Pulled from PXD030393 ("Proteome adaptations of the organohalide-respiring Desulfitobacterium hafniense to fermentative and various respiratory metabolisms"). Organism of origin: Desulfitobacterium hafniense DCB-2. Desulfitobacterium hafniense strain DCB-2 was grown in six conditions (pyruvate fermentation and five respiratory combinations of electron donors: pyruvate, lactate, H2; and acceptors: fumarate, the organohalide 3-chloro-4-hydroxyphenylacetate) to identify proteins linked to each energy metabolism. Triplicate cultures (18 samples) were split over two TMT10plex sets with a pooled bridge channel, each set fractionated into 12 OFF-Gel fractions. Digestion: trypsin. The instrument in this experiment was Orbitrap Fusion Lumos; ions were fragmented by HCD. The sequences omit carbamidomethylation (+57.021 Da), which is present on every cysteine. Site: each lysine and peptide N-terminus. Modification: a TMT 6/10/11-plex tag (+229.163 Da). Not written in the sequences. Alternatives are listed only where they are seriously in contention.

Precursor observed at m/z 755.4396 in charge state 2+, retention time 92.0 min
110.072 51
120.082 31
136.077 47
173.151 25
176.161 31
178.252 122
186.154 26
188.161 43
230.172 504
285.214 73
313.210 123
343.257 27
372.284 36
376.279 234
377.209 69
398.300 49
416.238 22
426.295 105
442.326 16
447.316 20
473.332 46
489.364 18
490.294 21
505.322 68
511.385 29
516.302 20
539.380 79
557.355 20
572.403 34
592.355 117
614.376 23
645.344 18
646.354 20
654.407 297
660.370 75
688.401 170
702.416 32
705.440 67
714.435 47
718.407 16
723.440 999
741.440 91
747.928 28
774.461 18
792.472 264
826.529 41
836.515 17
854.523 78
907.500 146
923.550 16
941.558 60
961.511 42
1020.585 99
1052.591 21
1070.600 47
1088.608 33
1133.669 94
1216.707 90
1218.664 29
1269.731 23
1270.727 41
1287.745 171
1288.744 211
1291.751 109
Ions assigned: y1 (376.279), y2 (505.322), y3 (592.355), y4 (705.440), y5 (792.472), y6 (907.500), y7 (1020.585), y8 (1133.669), b1 (377.209), b2 (490.294), b4 (718.407), y5-H2O (774.461), b2-CH4SO (426.295), b3-CH4SO (539.380), b4-CH4SO (654.407), b5-CH4SO (741.440), b6-CH4SO (854.523), b7-CH4SO (941.558), b8-CH4SO (1070.600), precursor-CH4SO²⁺ (723.440), whole tag (230.172)
Possible sequences:
#1 M[Oxidation]LLDSLSEK, firm
Bonds covered: 8 of 8
Protein: Nuclease SbcCD subunit D (sbcD, B8FW37)
Location: 177-185
Taxon: Desulfitobacterium hafniense
Measured neutral mass: 1508.865 Da
Order not shown by the fragments: none